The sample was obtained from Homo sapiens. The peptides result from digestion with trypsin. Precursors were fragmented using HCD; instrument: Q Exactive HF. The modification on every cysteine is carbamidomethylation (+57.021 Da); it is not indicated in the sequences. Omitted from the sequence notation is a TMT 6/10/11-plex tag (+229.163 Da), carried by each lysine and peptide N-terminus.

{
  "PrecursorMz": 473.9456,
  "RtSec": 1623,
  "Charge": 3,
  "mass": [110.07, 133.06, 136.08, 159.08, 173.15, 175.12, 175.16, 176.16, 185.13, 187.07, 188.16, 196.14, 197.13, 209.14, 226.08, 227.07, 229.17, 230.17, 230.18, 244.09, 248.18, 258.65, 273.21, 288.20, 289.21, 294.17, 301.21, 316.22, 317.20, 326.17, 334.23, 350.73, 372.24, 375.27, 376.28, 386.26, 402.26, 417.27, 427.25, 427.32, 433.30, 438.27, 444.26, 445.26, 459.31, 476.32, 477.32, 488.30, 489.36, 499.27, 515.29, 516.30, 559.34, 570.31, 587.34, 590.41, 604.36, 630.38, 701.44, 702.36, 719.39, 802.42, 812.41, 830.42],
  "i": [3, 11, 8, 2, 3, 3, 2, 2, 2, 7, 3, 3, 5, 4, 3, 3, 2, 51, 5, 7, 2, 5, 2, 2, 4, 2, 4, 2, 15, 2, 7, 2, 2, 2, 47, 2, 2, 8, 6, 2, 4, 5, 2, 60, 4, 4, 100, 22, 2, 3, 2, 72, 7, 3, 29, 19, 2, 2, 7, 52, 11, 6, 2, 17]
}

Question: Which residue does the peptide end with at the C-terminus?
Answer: The residue is lysine (K).

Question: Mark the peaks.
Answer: y1 +K 376.28, y2 +T 477.32, y3 +I 590.41, b1 +S 317.20, b2 +Q 445.26, b3 +A 516.30, b4 +A 587.34, b5 +D 702.36, b6 +Q 830.42, y2-H2O 459.31, y4-NH3 701.44, y4-H2O++ 350.73, y6-NH3++ 444.26, b2-H2O 427.25, b3-NH3 499.27, b4-NH3 570.31, b6-H2O 812.41, a1 289.21, a2 417.27, a3 488.30, a4 559.34, a6 802.42, internal AD-CO 159.08, internal AD 187.07, internal DQ 244.09, intact tag 230.17

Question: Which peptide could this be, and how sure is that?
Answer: SQAADQITK (99%)